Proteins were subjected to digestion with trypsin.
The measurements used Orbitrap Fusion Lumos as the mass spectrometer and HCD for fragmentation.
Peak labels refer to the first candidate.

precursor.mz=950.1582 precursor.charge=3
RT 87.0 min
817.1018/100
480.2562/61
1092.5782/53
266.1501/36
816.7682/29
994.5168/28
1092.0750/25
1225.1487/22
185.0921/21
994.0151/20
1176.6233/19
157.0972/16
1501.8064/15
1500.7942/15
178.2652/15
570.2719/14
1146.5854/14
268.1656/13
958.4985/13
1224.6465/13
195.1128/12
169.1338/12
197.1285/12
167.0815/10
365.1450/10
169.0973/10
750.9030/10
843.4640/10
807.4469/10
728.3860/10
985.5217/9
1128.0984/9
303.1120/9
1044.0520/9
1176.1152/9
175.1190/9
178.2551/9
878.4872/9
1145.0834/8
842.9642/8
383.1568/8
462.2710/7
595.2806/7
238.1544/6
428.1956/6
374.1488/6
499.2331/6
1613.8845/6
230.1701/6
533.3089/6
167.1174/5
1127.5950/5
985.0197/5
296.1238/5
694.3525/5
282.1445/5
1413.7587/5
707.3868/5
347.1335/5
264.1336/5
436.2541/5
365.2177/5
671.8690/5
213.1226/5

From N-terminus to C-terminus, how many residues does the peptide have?
A total of 25 residues.

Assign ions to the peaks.
480.26 y4
1092.58 y18^2 M+1
266.15 PPA internal
994.52 y16^2 M+1
1092.08 y18^2
1225.15 y21^2 M+1
994.02 y16^2
1176.62 y20^2 M+1
1501.81 y11 M+1
1500.79 y11
570.27 PVAC(cam)AA internal
268.17 APV internal
958.50 y15^2
1224.65 y21^2
750.90 y11^2
843.46 y13^2 M+1
807.45 y12^2
985.52 y16-H2O^2 M+1
1128.10 b20^2 M+1
303.11 AC(cam)A internal
1176.12 y20^2
175.12 y1
878.49 y14^2
842.96 y13^2
383.16 b4-H2O
462.27 PPAPV internal
428.20 PVAC(cam) internal
374.15 AC(cam)AA internal
499.23 PVAC(cam)A internal
1613.88 y12
533.31 PPAPVA internal
1127.60 b20^2
985.02 y16-H2O^2
296.12 b3-H2O
694.35 y6
282.14 PSP internal
1413.76 y10
707.39 y10^2
264.13 PSP-H2O internal
436.25 PAPVA internal
365.22 PAPV internal
671.87 y9^2

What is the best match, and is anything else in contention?
(ac)-SSPSPPAPVAC(cam)AAISASEK(tmtpro)VDGFTR - 0.99

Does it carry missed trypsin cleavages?
The sequence shows 1: after K19.

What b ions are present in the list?
b20.

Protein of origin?
Serine/threonine-protein phosphatase 2A 56 kDa regulatory subunit alpha isoform (Ppp2r5a, Q6PD03), residues 2 to 26.

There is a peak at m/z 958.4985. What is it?
Ion y15^2 is the peak at m/z 958.4985: the last 15 residues (CAAISASEKVDGFTR), charge 2+.